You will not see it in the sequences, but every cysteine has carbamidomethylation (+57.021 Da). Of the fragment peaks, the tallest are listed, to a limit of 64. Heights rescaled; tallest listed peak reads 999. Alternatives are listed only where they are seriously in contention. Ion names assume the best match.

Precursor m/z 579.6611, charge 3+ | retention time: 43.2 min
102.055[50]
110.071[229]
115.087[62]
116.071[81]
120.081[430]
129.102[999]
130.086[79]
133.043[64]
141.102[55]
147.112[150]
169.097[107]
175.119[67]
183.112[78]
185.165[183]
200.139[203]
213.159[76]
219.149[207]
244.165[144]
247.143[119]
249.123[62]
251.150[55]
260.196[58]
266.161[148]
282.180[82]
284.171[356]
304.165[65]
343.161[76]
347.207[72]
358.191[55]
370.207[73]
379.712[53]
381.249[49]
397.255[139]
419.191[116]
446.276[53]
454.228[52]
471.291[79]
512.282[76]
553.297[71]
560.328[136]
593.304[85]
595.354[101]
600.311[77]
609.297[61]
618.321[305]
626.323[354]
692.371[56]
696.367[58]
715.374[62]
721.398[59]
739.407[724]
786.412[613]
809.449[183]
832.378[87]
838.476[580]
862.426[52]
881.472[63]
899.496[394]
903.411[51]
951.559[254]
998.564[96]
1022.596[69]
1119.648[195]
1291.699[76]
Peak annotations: 147.11 [y1], 284.17 [y2], 397.26 [y3], 512.28 [y4], 626.32 [y5], 739.41 [y6], 370.21 [y6^2+], 838.48 [y7], 951.56 [y8], 1022.60 [y9], 1119.65 [y10], 560.33 [y10^2+], 1291.70 [y12], 200.14 [b2], 347.21 [b3], 446.28 [b4], 618.32 [b6], 715.37 [b7], 358.19 [b7^2+], 786.41 [b8], 899.50 [b9], 998.56 [b10], 129.10 [y1-H2O], 130.09 [y1-NH3], 266.16 [y2-H2O], 609.30 [y5-NH3], 721.40 [y6-H2O], 183.11 [b2-NH3], 600.31 [b6-H2O], 141.10 [internal PA-CO], 169.10 [internal PA], 185.17 [internal LV-CO], 213.16 [internal LV], 219.15 [internal FV-CO], 247.14 [internal FV], 251.15 [internal IH], 282.18 [internal PAL], 304.17 [internal FVG], 343.16 [internal LND], 381.25 [internal PALV], 419.19 [internal FVGD], 110.07 [immonium H], 120.08 [immonium F]
Proposed sequence: AKFVGDPALVLNDIHK
Reliability: secure
Elemental formula: C80H129N21O22
Theoretical neutral mass: 1735.9621 Da
Error: -0.4 ppm
Explained intensity: 84%
From protein: Dystroglycan 1 (DAG1, Q14118)
Residues: 610-625
Protein's organism: Homo sapiens
Precursor neutral mass: 1735.961 Da
Order not fixed by the main ion series: A1-K2, G5-D6

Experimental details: The sample was prepared from Homo sapiens. Recorded for this sample: material: right atrium biopsy; clinical group: mitral valve regurgitation; fraction: 11. Digestion of the proteins employed trypsin. Instrument = Q Exactive; fragmentation = HCD.